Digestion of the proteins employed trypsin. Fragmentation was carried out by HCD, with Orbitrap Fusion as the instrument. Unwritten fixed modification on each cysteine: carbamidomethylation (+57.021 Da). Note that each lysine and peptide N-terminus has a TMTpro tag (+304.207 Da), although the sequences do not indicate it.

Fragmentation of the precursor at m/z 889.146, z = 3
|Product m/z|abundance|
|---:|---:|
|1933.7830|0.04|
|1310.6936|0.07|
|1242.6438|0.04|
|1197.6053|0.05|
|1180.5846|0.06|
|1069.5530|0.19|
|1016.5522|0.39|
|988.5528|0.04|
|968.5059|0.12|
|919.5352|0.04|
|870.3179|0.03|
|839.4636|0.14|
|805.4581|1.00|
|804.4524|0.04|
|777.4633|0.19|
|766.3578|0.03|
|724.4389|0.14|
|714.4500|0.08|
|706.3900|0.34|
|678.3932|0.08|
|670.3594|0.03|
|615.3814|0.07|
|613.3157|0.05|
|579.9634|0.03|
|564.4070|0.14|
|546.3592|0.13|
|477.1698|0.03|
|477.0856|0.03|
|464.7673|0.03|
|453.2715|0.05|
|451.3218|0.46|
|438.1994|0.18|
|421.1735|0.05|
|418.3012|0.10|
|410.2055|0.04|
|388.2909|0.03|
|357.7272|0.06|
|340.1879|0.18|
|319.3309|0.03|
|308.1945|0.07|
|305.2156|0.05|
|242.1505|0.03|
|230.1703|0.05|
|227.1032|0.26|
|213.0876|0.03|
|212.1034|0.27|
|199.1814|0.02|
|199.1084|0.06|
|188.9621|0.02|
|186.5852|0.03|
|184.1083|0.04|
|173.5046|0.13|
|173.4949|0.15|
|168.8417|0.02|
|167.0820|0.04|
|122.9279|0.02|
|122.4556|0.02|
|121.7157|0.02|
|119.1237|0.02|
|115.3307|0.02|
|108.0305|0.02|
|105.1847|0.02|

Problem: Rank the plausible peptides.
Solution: {"LQCVPNPELLQTEDCLK": "99%"}

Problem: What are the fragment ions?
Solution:
m/z 184.1083: int PN-CO
m/z 199.1084: int PE-CO
m/z 212.1034: int PN
m/z 227.1032: int PE
m/z 242.1505: int LQ
m/z 305.2156: cleaved tag
m/z 340.1879: int PEL
m/z 418.3012: b1
m/z 438.1994: int PNPE
m/z 451.3218: y1
m/z 453.2715: int PELL
m/z 546.3592: b2
m/z 564.4070: y2
m/z 678.3932: a3
m/z 706.3900: b3
m/z 724.4389: y3
m/z 777.4633: a4
m/z 805.4581: b4
m/z 839.4636: y4
m/z 968.5059: y5
m/z 988.5528: a6
m/z 1016.5522: b6
m/z 1069.5530: y6
m/z 1180.5846: y7-NH3
m/z 1197.6053: y7
m/z 1242.6438: b8
m/z 1310.6936: y8